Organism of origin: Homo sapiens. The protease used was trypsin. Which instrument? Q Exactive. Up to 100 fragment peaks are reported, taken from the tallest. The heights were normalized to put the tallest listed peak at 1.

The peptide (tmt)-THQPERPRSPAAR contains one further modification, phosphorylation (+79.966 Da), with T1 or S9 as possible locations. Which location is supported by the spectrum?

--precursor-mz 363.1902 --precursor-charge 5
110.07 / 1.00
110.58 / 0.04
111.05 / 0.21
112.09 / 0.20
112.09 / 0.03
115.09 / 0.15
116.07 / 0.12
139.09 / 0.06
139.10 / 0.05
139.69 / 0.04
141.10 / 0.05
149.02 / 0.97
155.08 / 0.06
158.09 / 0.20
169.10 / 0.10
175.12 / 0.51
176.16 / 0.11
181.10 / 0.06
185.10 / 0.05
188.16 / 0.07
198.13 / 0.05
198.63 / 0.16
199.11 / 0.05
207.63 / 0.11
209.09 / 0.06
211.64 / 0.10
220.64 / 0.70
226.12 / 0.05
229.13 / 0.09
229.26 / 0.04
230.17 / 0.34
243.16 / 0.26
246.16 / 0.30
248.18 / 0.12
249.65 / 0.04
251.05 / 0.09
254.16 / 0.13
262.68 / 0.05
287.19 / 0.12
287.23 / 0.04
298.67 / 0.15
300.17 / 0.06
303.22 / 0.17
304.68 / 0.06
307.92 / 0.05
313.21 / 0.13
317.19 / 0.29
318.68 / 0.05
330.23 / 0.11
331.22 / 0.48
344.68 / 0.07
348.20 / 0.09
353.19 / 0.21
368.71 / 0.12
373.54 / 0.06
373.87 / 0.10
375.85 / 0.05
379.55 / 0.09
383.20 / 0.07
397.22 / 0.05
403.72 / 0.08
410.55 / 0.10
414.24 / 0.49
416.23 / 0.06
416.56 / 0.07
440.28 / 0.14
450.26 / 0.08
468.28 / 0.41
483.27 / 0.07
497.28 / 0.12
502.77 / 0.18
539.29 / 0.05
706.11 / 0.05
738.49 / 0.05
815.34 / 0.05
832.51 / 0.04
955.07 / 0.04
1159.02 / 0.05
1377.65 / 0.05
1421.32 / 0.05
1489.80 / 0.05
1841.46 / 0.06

The residue carrying it is S9: (tmt)-THQPERPRS(ph)PAAR. What is seen for b3^2+ at 298.67, b1 at 331.22 and b2 at 468.28 fits S9 and does not fit T1.

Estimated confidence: 99%
Fragment assignments:
y1 175.12
y2 246.16
y3 317.19
y4 414.24
y4^2+ 207.63
b1 331.22
b2 468.28
b3^2+ 298.67
y1-17 158.09
y2-17 229.13
y3-17 300.17
y4-17 397.22
y5-98 483.27
y7-98^2+ 368.71
b2-18 450.26
a1 303.22
a2 440.28
internal PA-28 141.10
internal PA 169.10
internal QP 226.12
internal RP 254.16
internal PER 383.20
imm(H) 110.07
imm(R-17) 112.09
whole tag 230.17